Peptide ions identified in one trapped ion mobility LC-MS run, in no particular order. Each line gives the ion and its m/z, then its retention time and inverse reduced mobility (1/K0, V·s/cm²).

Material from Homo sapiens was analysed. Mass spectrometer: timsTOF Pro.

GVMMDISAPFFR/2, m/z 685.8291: 85.4 min, 1/K0 0.979
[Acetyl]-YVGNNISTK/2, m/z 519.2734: 68.9 min, 1/K0 0.872
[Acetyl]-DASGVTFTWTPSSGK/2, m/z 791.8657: 52.8 min, 1/K0 1.025
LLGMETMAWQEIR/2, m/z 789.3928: 80.5 min, 1/K0 1.054
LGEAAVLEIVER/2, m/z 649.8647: 72.7 min, 1/K0 0.962
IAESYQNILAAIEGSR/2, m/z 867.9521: 85.3 min, 1/K0 1.092
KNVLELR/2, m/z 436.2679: 27.2 min, 1/K0 0.819
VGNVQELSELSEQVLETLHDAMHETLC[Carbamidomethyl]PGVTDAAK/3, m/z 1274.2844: 108.6 min, 1/K0 1.179
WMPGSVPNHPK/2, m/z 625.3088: 32.4 min, 1/K0 0.969
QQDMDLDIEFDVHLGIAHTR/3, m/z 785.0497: 75.8 min, 1/K0 1.040
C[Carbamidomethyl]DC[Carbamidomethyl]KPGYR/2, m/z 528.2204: 0.1 min, 1/K0 0.825
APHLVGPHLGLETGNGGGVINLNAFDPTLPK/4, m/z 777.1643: 83.4 min, 1/K0 1.027
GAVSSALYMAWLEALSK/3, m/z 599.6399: 103.2 min, 1/K0 0.868
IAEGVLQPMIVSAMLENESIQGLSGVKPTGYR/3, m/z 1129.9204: 101.9 min, 1/K0 1.168
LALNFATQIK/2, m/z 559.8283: 62.5 min, 1/K0 0.910
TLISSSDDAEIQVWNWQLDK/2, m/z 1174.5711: 88.0 min, 1/K0 1.251
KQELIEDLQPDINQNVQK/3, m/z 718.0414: 54.4 min, 1/K0 0.897
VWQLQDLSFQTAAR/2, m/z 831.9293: 76.4 min, 1/K0 1.084
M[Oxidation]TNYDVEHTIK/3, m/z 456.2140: 29.5 min, 1/K0 0.774
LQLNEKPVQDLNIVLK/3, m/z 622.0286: 68.2 min, 1/K0 0.860
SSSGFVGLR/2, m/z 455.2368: 36.1 min, 1/K0 0.802
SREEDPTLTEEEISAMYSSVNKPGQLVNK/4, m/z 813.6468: 71.4 min, 1/K0 1.014
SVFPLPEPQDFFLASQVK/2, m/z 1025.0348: 101.9 min, 1/K0 1.192
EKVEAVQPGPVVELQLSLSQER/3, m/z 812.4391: 72.6 min, 1/K0 0.956
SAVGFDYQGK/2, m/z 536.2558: 35.9 min, 1/K0 0.854
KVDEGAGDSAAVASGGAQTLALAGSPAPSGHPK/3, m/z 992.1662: 46.8 min, 1/K0 1.171
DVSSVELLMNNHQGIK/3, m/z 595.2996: 58.9 min, 1/K0 0.852
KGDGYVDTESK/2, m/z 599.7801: 11.0 min, 1/K0 0.903
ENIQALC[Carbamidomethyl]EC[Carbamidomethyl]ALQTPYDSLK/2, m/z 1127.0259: 74.1 min, 1/K0 1.257
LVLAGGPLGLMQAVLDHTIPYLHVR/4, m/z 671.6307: 110.6 min, 1/K0 0.925
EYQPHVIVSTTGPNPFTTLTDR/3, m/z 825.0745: 71.7 min, 1/K0 0.970
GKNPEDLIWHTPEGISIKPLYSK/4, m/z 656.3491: 69.3 min, 1/K0 0.940
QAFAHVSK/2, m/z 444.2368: 9.3 min, 1/K0 0.805
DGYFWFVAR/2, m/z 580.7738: 83.7 min, 1/K0 0.876
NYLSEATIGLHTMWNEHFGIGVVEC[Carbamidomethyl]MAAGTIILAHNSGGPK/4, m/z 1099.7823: 104.4 min, 1/K0 1.267
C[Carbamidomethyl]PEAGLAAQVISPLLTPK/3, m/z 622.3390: 85.1 min, 1/K0 0.931
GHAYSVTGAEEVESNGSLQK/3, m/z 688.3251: 37.3 min, 1/K0 0.868
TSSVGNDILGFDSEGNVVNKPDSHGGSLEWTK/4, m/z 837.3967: 66.8 min, 1/K0 1.042
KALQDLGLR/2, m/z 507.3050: 34.6 min, 1/K0 0.871
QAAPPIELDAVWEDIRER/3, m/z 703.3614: 83.3 min, 1/K0 1.015
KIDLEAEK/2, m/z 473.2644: 21.5 min, 1/K0 0.837
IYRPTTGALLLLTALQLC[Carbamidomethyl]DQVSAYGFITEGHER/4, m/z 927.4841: 105.8 min, 1/K0 1.072
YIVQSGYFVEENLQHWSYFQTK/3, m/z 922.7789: 85.2 min, 1/K0 1.030
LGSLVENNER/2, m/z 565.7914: 29.1 min, 1/K0 0.902
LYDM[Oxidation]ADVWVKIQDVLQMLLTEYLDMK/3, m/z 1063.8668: 110.9 min, 1/K0 1.065
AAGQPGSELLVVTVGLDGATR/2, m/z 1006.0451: 81.8 min, 1/K0 1.212
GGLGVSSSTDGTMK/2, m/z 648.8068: 31.8 min, 1/K0 0.940
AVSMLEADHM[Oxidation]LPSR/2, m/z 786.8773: 43.0 min, 1/K0 1.067
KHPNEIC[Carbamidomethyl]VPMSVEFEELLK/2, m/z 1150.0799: 79.5 min, 1/K0 1.272
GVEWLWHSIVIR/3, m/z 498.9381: 82.7 min, 1/K0 0.815
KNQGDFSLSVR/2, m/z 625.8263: 33.9 min, 1/K0 0.925
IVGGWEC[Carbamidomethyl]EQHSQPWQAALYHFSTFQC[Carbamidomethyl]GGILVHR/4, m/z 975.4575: 84.0 min, 1/K0 1.147
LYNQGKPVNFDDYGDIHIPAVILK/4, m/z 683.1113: 78.7 min, 1/K0 0.974
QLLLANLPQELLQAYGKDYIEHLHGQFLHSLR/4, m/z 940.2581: 102.1 min, 1/K0 1.127
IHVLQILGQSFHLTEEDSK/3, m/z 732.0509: 75.8 min, 1/K0 0.963
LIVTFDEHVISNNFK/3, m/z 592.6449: 69.9 min, 1/K0 0.871
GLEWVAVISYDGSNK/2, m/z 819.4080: 79.0 min, 1/K0 1.144
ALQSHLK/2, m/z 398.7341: 2.1 min, 1/K0 0.783
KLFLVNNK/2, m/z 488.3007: 30.6 min, 1/K0 0.850
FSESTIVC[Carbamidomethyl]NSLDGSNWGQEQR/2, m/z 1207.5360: 65.7 min, 1/K0 1.265
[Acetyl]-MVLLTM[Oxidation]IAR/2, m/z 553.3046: 41.3 min, 1/K0 0.911
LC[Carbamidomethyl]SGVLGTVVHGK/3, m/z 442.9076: 42.2 min, 1/K0 0.811
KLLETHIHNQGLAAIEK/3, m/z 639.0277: 38.2 min, 1/K0 0.882
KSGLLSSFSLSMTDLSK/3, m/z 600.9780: 75.8 min, 1/K0 0.832
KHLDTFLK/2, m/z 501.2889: 22.8 min, 1/K0 0.863
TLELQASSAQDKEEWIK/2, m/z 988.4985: 51.5 min, 1/K0 1.214
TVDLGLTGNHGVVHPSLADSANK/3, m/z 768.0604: 50.2 min, 1/K0 1.041
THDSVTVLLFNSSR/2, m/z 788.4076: 57.8 min, 1/K0 1.051